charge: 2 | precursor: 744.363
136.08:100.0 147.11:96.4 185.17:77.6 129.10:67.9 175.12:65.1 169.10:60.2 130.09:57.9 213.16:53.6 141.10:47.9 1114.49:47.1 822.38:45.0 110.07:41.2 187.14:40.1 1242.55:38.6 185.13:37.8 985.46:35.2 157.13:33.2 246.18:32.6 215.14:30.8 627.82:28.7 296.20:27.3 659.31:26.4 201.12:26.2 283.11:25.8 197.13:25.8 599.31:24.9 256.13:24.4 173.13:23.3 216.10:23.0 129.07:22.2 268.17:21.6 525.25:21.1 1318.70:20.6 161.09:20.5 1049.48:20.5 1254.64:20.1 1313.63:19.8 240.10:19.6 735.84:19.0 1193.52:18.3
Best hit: RFEPEYYEQVK
How sure: 0.98
Formula: C69H98N16O21
Monoisotopic mass: 1486.7092 Da
Source protein: Bromo domain-containing protein (pbrm-1, G5EEY5)
Measured neutral mass: 1486.711 Da
Order taken from the database: R1-E5
Annotated peaks:
- 129.10: y1-18
- 130.09: y1-17
- 136.08: imm(Y)
- 147.11: y1
- 246.18: y2
- 659.31: b5
- 735.84: precursor-17^2
- 822.38: b6
- 985.46: b7
- 1114.49: b8
- 1242.55: b9

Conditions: Organisms in this study: Caenorhabditis elegans and Homo sapiens. Enzymatic digestion was performed using trypsin. Instrument: Q Exactive HF (fragmentation by HCD).